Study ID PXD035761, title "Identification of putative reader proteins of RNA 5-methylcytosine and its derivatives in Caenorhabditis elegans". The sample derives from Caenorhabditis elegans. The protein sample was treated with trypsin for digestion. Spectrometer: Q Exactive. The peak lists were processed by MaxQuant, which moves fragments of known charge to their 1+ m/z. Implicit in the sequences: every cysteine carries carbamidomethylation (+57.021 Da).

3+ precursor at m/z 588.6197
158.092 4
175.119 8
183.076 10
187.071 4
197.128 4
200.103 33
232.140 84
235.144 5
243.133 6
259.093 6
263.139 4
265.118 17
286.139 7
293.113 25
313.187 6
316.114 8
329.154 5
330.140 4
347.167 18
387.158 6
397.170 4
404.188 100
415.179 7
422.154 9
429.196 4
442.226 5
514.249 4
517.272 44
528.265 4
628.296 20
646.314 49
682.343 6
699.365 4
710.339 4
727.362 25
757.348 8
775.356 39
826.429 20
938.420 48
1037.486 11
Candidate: AQIEGEVVYEELGN[Deamidated]GR, 0.99
PTMs: deamidation on N14; Elemental formula: C75H118N20O29; Calculated monoisotopic mass: 1762.8374 Da; Error: -0.0 ppm; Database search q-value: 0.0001; Source protein: Acetyl-CoA carboxylase (pod-2, H2L0M0); Location: 1629-1644; Protein's organism: Caenorhabditis elegans; Measured neutral mass: 1762.837 Da
What each peak is: y1 at 175.119, y2 at 232.140, y3 at 347.167, y4 at 404.188, y5 at 517.272, y6 at 646.314, y7 at 775.356, y8 at 938.420, y9 at 1037.486, b2 at 200.103, b3 at 313.187, b4 at 442.226, b6 at 628.296, b7 at 727.362, b8 at 826.429, y1-NH3 at 158.092, y3-H2O at 329.154, y3-NH3 at 330.140, y4-NH3 at 387.158, y7-H2O at 757.348, b2-NH3 at 183.076, b7-NH3 at 710.339, a7 at 699.365, EG internal at 187.071, VY-CO internal at 235.144, IE internal at 243.133, EE internal at 259.093, VY internal at 263.139, YE-CO internal at 265.118, GEV internal at 286.139, YE internal at 293.113, EGE internal at 316.114, EGEV internal at 415.179, YEE internal at 422.154, IEGE internal at 429.196